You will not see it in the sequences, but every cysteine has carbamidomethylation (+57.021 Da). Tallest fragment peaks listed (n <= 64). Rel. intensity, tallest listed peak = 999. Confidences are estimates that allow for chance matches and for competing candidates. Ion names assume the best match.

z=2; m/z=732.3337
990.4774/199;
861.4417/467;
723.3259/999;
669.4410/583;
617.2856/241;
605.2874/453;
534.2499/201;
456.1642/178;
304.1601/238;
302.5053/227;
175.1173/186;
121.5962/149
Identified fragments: 175.1173 (y1); 304.1601 (y2); 534.2499 (y4); 605.2874 (y5); 861.4417 (y7); 990.4774 (y8); 617.2856 (y10^2+); 456.1642 (b4-H2O); 723.3259 (parent-H2O^2+)
Best match: ETNEEQKATEER
Conf.: confident, 99%
Could also be: none in contention
Elemental formula: C57H94N18O27
Mass error: -0.5 ppm
Share of listed intensity explained: 77%
Bonds covered: 7 of 11
Protein match: Cullin-4A (100119803, A0A7M7LJA9)
Residues: 732-743
Organism: Nasonia vitripennis
Order not shown by the fragments: E1-T2, N3-E4, Q6-K7, T9-E10

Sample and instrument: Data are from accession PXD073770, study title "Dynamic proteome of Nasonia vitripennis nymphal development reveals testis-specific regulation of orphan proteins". Derived from Nasonia vitripennis. Digestion: trypsin. MS used: Q Exactive HF.